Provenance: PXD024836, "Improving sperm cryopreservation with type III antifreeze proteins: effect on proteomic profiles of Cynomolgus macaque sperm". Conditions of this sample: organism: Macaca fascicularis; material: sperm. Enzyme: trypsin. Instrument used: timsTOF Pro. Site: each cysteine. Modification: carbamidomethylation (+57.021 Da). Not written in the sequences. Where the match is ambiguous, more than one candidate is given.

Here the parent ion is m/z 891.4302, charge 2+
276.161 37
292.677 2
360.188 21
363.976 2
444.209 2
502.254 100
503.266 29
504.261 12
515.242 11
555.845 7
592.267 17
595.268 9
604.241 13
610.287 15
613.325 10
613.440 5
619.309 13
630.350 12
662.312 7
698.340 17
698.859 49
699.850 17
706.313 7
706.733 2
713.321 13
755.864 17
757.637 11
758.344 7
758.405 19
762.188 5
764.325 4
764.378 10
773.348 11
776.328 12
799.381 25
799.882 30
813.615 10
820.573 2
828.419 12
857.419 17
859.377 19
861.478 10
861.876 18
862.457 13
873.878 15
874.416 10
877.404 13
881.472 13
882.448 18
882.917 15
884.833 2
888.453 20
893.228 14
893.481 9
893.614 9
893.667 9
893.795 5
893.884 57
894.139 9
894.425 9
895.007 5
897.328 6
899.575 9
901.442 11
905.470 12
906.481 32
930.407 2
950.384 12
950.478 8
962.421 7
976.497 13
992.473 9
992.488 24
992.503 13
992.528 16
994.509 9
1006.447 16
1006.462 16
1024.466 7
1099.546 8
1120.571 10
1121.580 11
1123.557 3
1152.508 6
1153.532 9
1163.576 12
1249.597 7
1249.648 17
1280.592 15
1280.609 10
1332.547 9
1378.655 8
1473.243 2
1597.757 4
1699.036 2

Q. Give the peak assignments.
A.
y2 276.161
y4 502.254
y5-NH3 613.325
y5 630.350
b6 662.312
y11^2+ 698.340
y12^2+ 755.864
y6 758.405
b7-NH3 773.348
y13^2+ 799.381
y13^2+ iso1 799.882
b8-H2O 859.377
b8 877.404
parent-H2O^2+ 882.448
parent-NH3^2+ 882.917
y7-NH3 888.453
y7 905.470
y8 992.528
b9-H2O 1006.462
b9 1024.466
y9 1120.571
y9 iso1 1121.580
b10 1152.508
b11 1280.609
y11-NH3 1378.655
y13 1597.757

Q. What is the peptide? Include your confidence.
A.
  AISDFQQSFQKPETR [0.98]

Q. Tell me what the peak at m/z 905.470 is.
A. Identity of m/z 905.470: y7 - the last 7 residues (FQKPETR), charge 1+.